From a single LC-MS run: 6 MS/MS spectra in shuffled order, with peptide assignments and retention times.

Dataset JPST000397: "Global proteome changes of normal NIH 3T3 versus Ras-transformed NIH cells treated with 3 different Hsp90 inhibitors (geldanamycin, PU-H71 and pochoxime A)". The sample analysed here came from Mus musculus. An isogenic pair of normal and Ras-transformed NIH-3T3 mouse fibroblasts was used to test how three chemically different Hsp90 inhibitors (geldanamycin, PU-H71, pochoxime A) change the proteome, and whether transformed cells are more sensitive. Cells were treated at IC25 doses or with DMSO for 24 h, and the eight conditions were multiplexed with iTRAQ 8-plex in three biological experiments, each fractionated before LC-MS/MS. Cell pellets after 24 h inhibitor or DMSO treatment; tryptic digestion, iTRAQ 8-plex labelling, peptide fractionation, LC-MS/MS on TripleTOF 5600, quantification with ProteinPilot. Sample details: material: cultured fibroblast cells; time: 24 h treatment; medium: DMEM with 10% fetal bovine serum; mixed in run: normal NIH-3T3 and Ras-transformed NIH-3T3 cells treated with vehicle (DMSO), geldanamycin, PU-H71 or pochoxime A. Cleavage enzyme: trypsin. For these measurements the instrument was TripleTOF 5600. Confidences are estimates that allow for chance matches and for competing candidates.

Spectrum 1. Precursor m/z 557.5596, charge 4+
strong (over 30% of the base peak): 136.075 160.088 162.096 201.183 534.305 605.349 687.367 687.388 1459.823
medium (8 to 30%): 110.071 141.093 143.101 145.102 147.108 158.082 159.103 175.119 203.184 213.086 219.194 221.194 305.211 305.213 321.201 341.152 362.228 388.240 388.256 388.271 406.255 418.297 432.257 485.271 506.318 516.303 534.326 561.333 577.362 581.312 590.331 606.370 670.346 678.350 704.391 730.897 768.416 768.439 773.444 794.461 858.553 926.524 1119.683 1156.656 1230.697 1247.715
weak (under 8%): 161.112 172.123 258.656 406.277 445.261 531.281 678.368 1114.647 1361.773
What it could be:
1. [iTRAQ8plex]-TQAYPDQK[iTRAQ8plex]PGTSGLR (99%)
Assignments: 136.08 is immonium Y; 175.12 is y1; 305.21 is cleaved tag; 406.26 is b1; 432.26 is y4; 506.32 is a2; 516.30 is b2-18; 534.33 is b2; 577.36 is a3; 590.33 is y6; 605.35 is b3; 670.35 is y7-17; 687.39 is y7; 768.42 is b4; 773.44 is int PDQK[iTRAQ8plex]; 1119.68 is y8; 1230.70 is y9-17; 1247.72 is y9; 1459.82 is y11
RT: 19.5 min

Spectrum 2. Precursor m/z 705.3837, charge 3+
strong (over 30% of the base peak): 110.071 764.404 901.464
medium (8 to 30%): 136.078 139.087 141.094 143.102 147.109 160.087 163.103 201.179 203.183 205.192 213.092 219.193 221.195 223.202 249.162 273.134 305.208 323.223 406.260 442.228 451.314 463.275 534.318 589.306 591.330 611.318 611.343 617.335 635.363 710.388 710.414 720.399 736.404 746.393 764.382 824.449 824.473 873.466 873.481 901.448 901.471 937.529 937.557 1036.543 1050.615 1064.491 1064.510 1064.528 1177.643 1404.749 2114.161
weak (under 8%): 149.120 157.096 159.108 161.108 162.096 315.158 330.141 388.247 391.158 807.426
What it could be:
1. [iTRAQ8plex]-TGATEHYLINVC[Carbamidomethyl]K[iTRAQ8plex] (99%)
Assignments: 110.07 is immonium H; 136.08 is immonium Y; 406.26 is b1; 442.23 is b6-18(2+); 451.31 is y1; 463.28 is b2; 534.32 is b3; 589.31 is b8(2+); 611.34 is y2; 635.36 is b4; 710.41 is y3; 746.39 is b5-18; 764.40 is b5; 807.43 is y4-17; 824.45 is y4; 873.47 is a6; 901.47 is b6; 937.56 is y5; 1050.62 is y6; 1064.53 is b7; 1404.75 is b10
RT: 28.6 min

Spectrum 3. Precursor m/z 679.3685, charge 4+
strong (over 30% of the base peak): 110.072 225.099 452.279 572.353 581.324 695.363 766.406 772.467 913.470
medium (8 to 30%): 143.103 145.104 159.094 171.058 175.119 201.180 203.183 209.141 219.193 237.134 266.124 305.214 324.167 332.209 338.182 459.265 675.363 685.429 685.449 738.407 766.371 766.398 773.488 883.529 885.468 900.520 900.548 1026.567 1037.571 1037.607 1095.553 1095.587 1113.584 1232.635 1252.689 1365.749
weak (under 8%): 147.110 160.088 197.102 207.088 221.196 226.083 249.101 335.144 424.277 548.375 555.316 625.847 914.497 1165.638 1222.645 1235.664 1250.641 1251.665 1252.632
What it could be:
1. [iTRAQ8plex]-FENAFLSHVISQHQSLLGNIR (99%)
Assignments: 110.07 is immonium H; 175.12 is y1; 197.10 is int SH-28; 207.09 is int SH-18; 209.14 is int HV-28; 225.10 is int SH; 237.13 is int HV; 266.12 is int QH; 305.21 is cleaved tag; 324.17 is int SHV; 338.18 is int LSH; 452.28 is b1; 459.27 is y4; 555.32 is y5-17; 572.35 is y5; 581.32 is b2; 675.36 is b9(2+); 685.43 is y6; 695.36 is b3; 738.41 is a4; 766.41 is b4; 772.47 is y7; 885.47 is a5; 900.52 is y8; 913.47 is b5; 1026.57 is b6; 1037.57 is y9; 1095.59 is b7-18; 1113.58 is b7; 1165.64 is y10; 1222.65 is a8; 1232.64 is b8-18; 1235.66 is y11-17; 1250.64 is b8; 1252.69 is y11; 1365.75 is y12
RT: 47.7 min

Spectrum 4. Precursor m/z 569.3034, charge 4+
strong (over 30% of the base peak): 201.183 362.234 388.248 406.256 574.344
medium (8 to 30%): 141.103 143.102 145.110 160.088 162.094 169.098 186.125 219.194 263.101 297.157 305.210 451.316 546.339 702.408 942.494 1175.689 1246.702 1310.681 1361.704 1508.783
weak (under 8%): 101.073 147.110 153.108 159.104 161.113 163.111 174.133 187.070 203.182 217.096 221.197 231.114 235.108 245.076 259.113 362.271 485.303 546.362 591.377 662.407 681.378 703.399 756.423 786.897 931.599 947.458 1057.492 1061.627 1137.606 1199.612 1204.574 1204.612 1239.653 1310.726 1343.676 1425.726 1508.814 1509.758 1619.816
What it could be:
1. [iTRAQ8plex]-TPAQFDADELRGAM[Oxidation]K[iTRAQ8plex] (99%)
Assignments: 305.21 is cleaved tag; 406.26 is b1; 451.32 is y1; 485.30 is b2-18; 546.36 is a3; 574.34 is b3; 662.41 is y4-64; 702.41 is b4; 786.90 is y11(2+); 931.60 is y6-64; 947.46 is b6-17; 1239.65 is y8; 1246.70 is y9-64; 1310.68 is y9; 1425.73 is y10; 1508.78 is y11-64
RT: 26.5 min

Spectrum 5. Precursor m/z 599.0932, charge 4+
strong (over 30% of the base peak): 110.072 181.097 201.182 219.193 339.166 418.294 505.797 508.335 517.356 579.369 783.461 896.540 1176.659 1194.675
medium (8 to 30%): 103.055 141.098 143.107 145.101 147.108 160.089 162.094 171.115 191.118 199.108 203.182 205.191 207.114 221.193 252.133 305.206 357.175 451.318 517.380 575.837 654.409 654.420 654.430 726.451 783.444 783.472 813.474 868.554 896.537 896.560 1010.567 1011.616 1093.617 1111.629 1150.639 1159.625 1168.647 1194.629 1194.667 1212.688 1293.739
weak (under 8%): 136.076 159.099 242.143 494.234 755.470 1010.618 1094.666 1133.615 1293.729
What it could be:
1. [iTRAQ8plex]-IVHELNTTVPTASFAGK[iTRAQ8plex] (99%)
Assignments: 110.07 is immonium H; 181.10 is int PT-18; 199.11 is int PT; 339.17 is int ELN-18; 357.18 is int ELN; 418.29 is b1; 451.32 is y1; 494.23 is int HELN; 505.80 is b6(2+); 508.34 is y2; 517.36 is b2; 579.37 is y3; 654.42 is b3; 726.45 is y4; 755.47 is a4; 783.47 is b4; 813.47 is y5; 868.55 is a5; 896.56 is b5; 1093.62 is b7-18; 1111.63 is b7; 1194.68 is b8-18; 1212.69 is b8; 1293.74 is b9-18
RT: 36.8 min

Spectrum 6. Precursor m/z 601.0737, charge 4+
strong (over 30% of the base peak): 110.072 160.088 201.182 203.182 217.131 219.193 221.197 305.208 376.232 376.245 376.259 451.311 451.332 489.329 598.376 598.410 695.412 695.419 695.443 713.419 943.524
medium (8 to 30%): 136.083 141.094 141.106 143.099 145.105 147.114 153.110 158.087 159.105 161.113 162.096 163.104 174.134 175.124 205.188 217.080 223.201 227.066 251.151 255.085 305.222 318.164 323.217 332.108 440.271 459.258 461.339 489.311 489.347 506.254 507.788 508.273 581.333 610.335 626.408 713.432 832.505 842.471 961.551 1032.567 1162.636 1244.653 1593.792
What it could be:
1. [iTRAQ8plex]-ALHSFTAETSEDLPFK[iTRAQ8plex] (99%)
Assignments: 110.07 is immonium H; 305.21 is cleaved tag; 332.11 is int SED; 376.25 is b1; 451.31 is y1; 461.34 is a2; 489.33 is b2; 507.79 is b7-18(2+); 598.38 is y2; 695.41 is b4-18; 695.44 is y3; 713.42 is b4; 842.47 is b5-18; 943.52 is b6-18; 961.55 is b6; 1032.57 is b7; 1244.65 is b9-18; 1593.79 is b12
RT: 38.6 min